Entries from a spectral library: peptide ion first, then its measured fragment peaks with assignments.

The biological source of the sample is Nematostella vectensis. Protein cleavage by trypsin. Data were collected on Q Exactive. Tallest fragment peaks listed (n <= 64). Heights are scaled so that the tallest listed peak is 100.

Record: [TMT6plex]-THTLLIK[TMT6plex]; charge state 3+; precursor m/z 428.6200
101.071 (1)
110.071 (15) <immonium H>
111.055 (3)
112.112 (2)
120.080 (2)
169.133 (2)
175.155 (1)
176.159 (7)
187.143 (14) <internal-TL-CO>
199.179 (11) <internal-LL-CO>
211.638 (2)
215.138 (6) <internal-TL>
227.174 (3) <internal-LL>
229.165 (2)
230.169 (26) <cleaved tag>
234.139 (2)
243.646 (1)
248.179 (5)
275.657 (2)
284.663 (3)
287.190 (2)
303.221 (2) <a1>
313.205 (3)
318.203 (3)
330.232 (2)
331.216 (15) <b1>
359.247 (2) <y1-NH3>
368.902 (2)
375.245 (2)
375.271 (3)
376.274 (92) <y1>
386.258 (2)
396.254 (3)
424.248 (2)
440.279 (50) <a2>
450.264 (3) <b2-H2O>
467.270 (2)
468.274 (86) <b2>
481.270 (1)
488.356 (3)
489.357 (90) <y2>
497.301 (4)
499.344 (2)
507.285 (2)
523.316 (35)
525.296 (17)
525.332 (1)
529.832 (1)
541.326 (21) <a3>
551.311 (91) <b3-H2O>
569.321 (100) <b3>
592.375 (1)
601.437 (2)
602.440 (61) <y3>
610.384 (10)
636.400 (70)
638.379 (2)
654.410 (18) <a4>
664.394 (24) <b4-H2O>
682.405 (22) <b4>
715.524 (9) <y4>
777.478 (4) <b5-H2O>
795.488 (5) <b5>
1265.829 (2)
Chance of being right: 99%